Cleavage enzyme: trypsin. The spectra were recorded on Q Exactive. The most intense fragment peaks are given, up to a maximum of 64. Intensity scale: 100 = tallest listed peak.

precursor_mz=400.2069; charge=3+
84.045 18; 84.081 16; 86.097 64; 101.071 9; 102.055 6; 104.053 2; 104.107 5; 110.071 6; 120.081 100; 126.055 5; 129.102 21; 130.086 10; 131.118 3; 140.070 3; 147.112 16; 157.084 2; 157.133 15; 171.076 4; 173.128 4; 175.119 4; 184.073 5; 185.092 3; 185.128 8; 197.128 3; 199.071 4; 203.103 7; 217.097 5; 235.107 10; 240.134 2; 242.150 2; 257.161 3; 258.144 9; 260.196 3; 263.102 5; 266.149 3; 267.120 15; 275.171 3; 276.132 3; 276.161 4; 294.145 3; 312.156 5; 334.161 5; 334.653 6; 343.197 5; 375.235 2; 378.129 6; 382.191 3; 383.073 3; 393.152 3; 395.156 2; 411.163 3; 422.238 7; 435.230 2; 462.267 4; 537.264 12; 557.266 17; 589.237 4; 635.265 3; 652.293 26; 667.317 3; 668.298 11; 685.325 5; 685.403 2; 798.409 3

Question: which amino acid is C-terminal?
K, lysine.

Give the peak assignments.
147.112 y1, 557.266 y5, 685.325 y6, 798.409 y7, 435.230 y8 2+, 129.102 y1-H2O, 130.086 y1-NH3, 258.144 y2-H2O, 667.317 y6-H2O, 668.298 y6-NH3, 334.161 y6-H2O 2+, 334.653 y6-NH3 2+, 199.071 b2-H2O, 312.156 b3-H2O, 102.055 a1, 411.163 GSHE internal, 84.045 Imm-E-H2O, 84.081 Imm-K-NH3, 86.097 Imm-L/I, 101.071 Imm-Q, 110.071 Imm-H

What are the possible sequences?
ESLALQGSHEK
Confidence: 99%